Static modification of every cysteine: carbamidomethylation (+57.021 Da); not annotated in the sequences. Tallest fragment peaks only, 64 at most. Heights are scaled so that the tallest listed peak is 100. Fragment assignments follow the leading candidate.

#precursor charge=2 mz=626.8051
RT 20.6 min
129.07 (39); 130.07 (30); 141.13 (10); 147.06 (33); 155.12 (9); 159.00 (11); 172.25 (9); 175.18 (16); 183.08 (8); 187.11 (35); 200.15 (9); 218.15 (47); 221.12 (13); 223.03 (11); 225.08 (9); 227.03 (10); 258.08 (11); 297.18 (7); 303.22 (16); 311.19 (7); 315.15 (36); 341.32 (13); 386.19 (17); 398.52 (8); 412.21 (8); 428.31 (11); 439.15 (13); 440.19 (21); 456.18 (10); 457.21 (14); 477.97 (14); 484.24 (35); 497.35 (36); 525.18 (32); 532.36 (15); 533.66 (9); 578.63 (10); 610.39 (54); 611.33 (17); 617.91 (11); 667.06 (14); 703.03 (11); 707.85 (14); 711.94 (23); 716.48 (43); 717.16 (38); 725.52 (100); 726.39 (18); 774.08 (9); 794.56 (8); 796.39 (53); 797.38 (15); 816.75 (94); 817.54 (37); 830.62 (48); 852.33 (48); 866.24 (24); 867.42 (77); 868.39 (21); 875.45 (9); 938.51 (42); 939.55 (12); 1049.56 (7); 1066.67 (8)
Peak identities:
- 175.18: y1 +R
- 303.22: y3 +GA
- 497.35: y5 +GH
- 610.39: y6 +I
- 725.52: y7 +D
- 796.39: y8 +A
- 867.42: y9 +A
- 938.51: y10 +A
- 1066.67: y11 +Q
- 187.11: b2 +GE
- 315.15: b3 +Q
- 386.19: b4 +A
- 457.21: b5 +A
- 1049.56: y11-NH3
- 297.18: b3-H2O
- 439.15: b5-H2O
- 159.00: a2
- 440.19: b5-NH3 or y4
- 617.91: parent-H2O^2+
- 611.33: y6 iso1
- 726.39: y7 iso1
- 797.38: y8 iso1
- 868.39: y9 iso1
- 939.55: y10 iso1
First choice: GEQAAADIGHGAR
ID confidence: 99%
Precursor mass error: +0.0 ppm
Bonds covered: 9 of 12
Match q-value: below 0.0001
Residues whose order the peaks leave open: G1-E2, G9-H10, G11-A12

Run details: The sample originates from Mycolicibacterium smegmatis. Whole-cell proteomics of Mycobacterium smegmatis wild type and a nagA deletion mutant grown in 7H9 medium to mid-exponential phase. The study asks how loss of the GlcNAc-6-P deacetylase NagA changes cell wall related protein abundance. Experimental condition: material: whole cells; medium: Middlebrook 7H9; time: mid-exponential phase (OD600 0.8); genotype: nagA deletion mutant. Enzyme used for proteolysis: trypsin. Acquisition was done on Orbitrap Fusion. The fragment scans are low resolution (about ±0.5 m/z).